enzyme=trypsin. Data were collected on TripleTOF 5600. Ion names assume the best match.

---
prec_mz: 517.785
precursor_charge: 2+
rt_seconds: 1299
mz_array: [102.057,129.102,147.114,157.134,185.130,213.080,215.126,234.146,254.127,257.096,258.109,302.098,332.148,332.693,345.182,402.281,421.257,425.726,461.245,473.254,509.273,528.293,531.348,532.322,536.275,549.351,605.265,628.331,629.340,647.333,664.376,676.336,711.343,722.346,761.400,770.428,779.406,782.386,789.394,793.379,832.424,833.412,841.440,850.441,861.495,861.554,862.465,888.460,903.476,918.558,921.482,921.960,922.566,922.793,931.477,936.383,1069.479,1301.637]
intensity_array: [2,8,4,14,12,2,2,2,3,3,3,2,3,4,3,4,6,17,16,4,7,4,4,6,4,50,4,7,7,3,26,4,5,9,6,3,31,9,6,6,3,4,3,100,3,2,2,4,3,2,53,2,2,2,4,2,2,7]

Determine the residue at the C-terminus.
K, that is, lysine.

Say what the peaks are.
129.102: y1-H2O, 147.114: y1, 157.134: a2, 185.130: b2, 258.109: internal AAD, 302.098: internal ADD, 332.693: y5 2+, 402.281: y3, 425.726: y7 2+, 461.245: y8 2+, 509.273: p-NH3 2+, 532.322: y4-NH3, 549.351: y4, 664.376: y5, 761.400: y6-H2O, 779.406: y6, 789.394: b7, 832.424: y7-H2O, 833.412: y7-NH3, 850.441: y7, 888.460: b8, 903.476: y8-H2O, 921.482: y8

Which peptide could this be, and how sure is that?
LAADDFRVK (0.99)

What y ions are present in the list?
y1, y3, y4, y5, y6, y7 and y8.

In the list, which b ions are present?
b2, b7 and b8.

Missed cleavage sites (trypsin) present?
Yes, 1; the enzyme did not cut after R7.